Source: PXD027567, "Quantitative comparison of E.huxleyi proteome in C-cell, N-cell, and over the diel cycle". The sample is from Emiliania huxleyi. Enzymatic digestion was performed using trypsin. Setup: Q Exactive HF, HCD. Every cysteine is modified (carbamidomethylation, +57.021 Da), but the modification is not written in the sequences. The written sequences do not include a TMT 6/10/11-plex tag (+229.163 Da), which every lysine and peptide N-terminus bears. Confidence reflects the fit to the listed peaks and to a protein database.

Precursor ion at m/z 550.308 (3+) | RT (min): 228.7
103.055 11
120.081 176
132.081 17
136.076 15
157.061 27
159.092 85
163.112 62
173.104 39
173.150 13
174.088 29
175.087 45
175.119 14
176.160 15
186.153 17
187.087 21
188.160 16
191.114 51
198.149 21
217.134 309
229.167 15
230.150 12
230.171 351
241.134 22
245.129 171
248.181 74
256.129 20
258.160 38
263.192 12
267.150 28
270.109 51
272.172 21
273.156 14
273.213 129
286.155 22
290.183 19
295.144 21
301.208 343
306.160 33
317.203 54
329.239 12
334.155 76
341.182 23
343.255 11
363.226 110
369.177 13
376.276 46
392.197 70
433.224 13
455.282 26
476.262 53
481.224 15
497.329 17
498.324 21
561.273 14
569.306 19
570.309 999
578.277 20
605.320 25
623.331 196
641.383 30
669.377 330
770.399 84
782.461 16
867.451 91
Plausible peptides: no peptide assigned
Observed mass: 1647.902 Da